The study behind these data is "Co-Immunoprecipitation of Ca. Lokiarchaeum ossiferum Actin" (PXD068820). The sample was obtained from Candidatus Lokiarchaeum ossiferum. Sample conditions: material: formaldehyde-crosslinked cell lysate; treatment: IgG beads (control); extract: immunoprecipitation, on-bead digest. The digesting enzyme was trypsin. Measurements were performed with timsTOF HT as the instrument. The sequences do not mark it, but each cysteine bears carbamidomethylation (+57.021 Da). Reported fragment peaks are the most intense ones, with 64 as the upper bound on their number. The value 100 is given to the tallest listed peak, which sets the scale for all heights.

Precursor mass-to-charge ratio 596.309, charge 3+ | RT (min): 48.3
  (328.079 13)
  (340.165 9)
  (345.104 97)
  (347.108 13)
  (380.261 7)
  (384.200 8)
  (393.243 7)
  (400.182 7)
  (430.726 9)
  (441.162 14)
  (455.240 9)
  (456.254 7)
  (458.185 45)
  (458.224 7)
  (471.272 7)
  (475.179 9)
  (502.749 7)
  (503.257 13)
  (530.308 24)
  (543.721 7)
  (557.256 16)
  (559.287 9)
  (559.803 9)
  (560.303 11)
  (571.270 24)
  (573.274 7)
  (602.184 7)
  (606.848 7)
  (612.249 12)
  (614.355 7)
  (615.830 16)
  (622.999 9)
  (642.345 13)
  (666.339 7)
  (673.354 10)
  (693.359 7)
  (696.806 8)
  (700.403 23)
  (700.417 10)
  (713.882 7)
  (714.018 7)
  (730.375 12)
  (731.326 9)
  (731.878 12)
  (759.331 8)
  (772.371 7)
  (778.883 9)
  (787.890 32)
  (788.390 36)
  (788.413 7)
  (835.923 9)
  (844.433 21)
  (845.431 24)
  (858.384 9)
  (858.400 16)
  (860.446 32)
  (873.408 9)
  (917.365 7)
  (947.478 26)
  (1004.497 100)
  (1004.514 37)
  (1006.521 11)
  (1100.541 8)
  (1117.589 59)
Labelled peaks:
* 393.24 = y3 +FVK
* 530.31 = y4 +H
* 700.42 = y6 +GL
* 860.45 = y7 +C
* 430.73 = y7^2
* 947.48 = y8 +S
* 1004.50 = y9 +G
* 502.75 = y9^2
* 1117.59 = y10 +L
* 559.29 = y10^2
* 615.83 = y11^2 +L
* 673.35 = y12^2 +D
* 730.38 = y13^2 +N
* 787.89 = y14^2 +D
* 844.43 = y15^2 +I
* 557.26 = b5
* 1100.54 = y10-17
* 778.88 = y14-18^2
* 835.92 = y15-17^2
* 345.10 = internal DND
* 384.20 = internal HFV
* 455.24 = internal GLHF
* 788.39 = y14^2 M+1
Best hit: VIDNDLLGSCGLHFVK - 99%
Modifications: only the fixed ones | Calculated monoisotopic mass: 1785.9084 Da | Explained intensity: 54% | Bonds covered: 12 of 15 | Order taken from the database: G11-L12, F14-K16